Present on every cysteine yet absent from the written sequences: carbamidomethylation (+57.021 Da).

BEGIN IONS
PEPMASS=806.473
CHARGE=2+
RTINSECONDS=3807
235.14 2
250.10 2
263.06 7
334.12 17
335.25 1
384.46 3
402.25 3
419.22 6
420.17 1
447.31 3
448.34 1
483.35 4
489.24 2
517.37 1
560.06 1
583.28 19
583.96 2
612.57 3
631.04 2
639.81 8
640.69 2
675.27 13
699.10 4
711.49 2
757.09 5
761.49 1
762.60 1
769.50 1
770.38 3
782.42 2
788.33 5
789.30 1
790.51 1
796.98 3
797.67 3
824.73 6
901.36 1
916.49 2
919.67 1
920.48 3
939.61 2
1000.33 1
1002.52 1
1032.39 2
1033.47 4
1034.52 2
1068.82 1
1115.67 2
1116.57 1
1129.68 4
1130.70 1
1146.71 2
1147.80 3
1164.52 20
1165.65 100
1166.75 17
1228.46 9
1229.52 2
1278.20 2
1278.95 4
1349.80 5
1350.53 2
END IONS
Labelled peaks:
250.10,y2+
263.06,b2+
334.12,b3+
384.46,y3+
419.22,a4+
447.31,b4+
448.34,b4+ isotope
483.35,y4+
583.28,y10++
612.57,y5+
639.81,y11++
675.27,y12++
711.49,y6+
757.09,y13++
770.38,b7-H2O+
788.33,b7+
789.30,b7+ isotope
797.67,p-H2O++
824.73,y7+
939.61,y8+
1129.68,b10+
1130.70,b10+ isotope
1147.80,y10-H2O+
1165.65,y10+
1166.75,y10+ isotope
1228.46,b11+
1229.52,b11+ isotope
1278.95,y11+
1349.80,y12+
Likeliest peptide: VYALPEDLVEVK[+6.0201]PK[+6.0201]
Reliability: 99%
Close rivals: n/a
Modified residues: a heavy SILAC label on K12 and a heavy SILAC label on K14 | Intensity explained: 77% | Bonds covered: 11 of 13 | Protein: Plastin-3 (Pls3, Q99K51) | Location: 600-613

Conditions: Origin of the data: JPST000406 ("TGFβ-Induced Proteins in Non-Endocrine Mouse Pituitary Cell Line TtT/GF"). Derived from Mus musculus. TtT/GF cells SILAC-labelled (light Arg/Lys vs 13C6 Arg/Lys); vehicle (light) mixed with TGFβ or SB431542 (heavy) samples; proteins fractionated into about 24 fractions; LC-MS/MS on LTQ Orbitrap. Digested with trypsin. These spectra were measured on LTQ Orbitrap. Fragment tolerance: 0.5 m/z.